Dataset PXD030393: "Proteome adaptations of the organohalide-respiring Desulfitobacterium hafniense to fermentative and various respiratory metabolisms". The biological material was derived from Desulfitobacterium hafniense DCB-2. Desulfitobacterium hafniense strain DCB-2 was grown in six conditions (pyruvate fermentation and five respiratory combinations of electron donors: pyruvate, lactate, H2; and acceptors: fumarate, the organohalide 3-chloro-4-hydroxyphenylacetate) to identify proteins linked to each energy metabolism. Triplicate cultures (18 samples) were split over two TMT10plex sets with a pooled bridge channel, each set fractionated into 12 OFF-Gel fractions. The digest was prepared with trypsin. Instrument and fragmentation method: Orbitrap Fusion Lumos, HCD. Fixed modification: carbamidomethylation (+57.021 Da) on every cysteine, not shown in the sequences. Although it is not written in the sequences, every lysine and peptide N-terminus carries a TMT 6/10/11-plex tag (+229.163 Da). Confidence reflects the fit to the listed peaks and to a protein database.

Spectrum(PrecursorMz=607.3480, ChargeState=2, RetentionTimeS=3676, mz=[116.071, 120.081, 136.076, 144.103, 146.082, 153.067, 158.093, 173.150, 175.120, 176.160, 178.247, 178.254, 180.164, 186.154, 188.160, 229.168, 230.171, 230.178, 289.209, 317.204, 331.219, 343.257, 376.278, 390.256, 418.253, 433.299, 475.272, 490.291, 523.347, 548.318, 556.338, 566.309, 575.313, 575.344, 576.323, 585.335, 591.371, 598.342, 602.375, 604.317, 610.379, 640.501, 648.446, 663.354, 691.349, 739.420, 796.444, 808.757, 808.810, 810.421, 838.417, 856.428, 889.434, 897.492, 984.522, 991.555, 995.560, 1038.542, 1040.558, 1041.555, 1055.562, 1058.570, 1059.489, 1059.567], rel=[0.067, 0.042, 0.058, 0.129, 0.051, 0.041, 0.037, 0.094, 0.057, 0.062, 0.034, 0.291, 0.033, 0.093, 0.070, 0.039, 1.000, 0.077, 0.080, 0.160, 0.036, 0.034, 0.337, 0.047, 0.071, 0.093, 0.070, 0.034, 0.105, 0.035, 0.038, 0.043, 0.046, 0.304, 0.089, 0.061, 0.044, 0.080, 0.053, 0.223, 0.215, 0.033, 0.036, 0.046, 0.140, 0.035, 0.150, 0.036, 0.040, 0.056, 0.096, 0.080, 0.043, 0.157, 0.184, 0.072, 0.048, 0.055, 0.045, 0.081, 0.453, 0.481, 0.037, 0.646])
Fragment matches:
376.28,y(1)
523.35,y(2)
610.38,y(3)
739.42,y(4)
796.44,y(5)
897.49,y(6)
317.20,b(1)
418.25,b(2)
475.27,b(3)
604.32,b(4)
691.35,b(5)
838.42,b(6)
289.21,a(1)
390.26,a(2)
576.32,a(4)
663.35,a(5)
810.42,a(6)
598.34,parent-H2O++
120.08,F immonium
230.17,tag ion
Best match: STGESFK, high, 99%
Molecular formula: C48[13C]8H90N10[15N]2O17 | Error: +4.8 ppm | Explained intensity: 42% | Cleavages seen: 6 of 6 | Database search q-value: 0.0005 | Species: Desulfitobacterium hafniense | Measured neutral mass: 1212.681 Da | Residues whose order the peaks leave open: none